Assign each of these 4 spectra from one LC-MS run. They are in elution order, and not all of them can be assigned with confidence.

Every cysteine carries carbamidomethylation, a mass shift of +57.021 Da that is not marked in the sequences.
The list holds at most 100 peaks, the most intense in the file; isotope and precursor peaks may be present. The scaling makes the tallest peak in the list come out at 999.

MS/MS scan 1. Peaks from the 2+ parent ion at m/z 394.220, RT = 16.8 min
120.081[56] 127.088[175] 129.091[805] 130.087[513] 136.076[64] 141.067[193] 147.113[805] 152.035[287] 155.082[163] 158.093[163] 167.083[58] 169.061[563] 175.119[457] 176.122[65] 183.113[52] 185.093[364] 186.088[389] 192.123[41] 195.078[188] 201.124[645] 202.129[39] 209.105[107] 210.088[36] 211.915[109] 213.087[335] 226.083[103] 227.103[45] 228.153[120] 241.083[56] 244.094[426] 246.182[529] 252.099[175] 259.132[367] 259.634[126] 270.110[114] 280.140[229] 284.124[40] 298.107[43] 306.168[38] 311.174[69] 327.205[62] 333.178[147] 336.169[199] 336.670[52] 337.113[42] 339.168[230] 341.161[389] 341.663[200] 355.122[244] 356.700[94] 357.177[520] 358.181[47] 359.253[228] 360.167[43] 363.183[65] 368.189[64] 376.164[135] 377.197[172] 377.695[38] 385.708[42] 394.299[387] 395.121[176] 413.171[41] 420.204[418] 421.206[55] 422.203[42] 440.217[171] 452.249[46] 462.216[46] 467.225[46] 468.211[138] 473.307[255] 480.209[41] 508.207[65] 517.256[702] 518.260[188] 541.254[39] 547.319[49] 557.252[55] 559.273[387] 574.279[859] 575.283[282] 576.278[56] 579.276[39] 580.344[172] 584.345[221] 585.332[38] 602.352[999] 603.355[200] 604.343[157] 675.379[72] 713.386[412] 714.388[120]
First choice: GQENLVK (uncertain, 55%)
Assignments:
y1+	147.113
y2+	246.182
y4+	473.307
y5+	602.352
b2+	186.088
y1-NH3+	130.087
y5-H2O+	584.345
y6-NH3+	713.386
y6-H2O++	356.700
b2-NH3+	169.061
b3-NH3+	298.107
a2+	158.093
parent-NH3++	385.708
NLV internal	327.205
ENL-H2O internal	339.168
ENL internal	357.177
ENL internal isotope	358.181
y5+ isotope	603.355
y6-NH3+ isotope	714.388
Looks chimeric with: DPGPGGMR/2 at m/z 393.68, with y1+ 175.119, b2+ 213.087, b3+ 270.110, y3+ 363.183, y4+ 420.204, y5+ 517.256, y6+ 574.279

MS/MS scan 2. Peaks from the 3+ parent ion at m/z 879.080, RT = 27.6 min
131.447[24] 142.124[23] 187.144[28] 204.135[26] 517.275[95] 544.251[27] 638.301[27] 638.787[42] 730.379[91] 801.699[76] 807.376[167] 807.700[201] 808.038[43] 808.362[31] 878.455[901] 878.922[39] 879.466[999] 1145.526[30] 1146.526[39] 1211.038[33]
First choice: no peptide assigned

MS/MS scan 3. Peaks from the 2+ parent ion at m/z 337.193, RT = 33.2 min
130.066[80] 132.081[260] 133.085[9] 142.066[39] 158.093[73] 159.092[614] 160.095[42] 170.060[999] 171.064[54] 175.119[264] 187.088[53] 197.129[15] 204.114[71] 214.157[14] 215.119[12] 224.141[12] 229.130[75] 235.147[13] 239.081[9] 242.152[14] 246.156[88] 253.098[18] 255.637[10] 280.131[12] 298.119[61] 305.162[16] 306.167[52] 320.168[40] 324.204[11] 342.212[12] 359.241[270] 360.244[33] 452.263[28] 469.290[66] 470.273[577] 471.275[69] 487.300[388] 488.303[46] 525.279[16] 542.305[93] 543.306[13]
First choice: unknown

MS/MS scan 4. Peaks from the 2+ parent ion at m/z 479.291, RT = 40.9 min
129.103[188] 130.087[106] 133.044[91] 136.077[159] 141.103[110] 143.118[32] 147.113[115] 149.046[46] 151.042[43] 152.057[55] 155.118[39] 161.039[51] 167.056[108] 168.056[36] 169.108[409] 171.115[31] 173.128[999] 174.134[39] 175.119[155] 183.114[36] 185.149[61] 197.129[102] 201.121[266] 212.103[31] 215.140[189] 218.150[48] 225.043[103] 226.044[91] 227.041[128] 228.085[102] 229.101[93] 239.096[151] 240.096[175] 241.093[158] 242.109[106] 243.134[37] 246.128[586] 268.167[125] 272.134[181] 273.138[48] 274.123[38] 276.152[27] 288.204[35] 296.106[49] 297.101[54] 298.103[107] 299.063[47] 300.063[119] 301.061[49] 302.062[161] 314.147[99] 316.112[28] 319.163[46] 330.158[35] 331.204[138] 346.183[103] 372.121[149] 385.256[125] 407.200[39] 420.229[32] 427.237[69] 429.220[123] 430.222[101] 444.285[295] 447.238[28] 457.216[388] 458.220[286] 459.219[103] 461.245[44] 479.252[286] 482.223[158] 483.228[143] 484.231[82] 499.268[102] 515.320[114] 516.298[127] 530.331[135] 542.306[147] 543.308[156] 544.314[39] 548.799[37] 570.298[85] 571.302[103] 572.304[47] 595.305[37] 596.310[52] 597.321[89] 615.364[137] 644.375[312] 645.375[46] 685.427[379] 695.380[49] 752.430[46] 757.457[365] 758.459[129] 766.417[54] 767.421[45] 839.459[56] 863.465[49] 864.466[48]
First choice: SLLNAQLAK (favoured, 80%)
Assignments:
y1+	147.113
y2+	218.150
y5+	530.331
y6+	644.375
y7+	757.457
b2+	201.121
y1-H2O+	129.103
y1-NH3+	130.087
b2-H2O+	183.114
a2+	173.128
NAQ internal	314.147
y6+ isotope	645.375
y7+ isotope	758.459
Looks chimeric with: LEPVSASHVMPIR/3 at m/z 479.26, with y1+ 175.119, b2+ 243.134, y2+ 288.204, y3+ 385.256, y4+ 516.298, b6+ 597.321, y5+ 615.364, y6+ 752.430, y7+ 839.459

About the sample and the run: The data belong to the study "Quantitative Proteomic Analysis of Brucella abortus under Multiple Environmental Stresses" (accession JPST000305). Taxon: Brucella abortus. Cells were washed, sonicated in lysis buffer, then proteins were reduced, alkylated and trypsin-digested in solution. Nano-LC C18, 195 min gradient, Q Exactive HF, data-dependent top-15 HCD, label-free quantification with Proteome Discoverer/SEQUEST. Proteolysis was carried out with trypsin.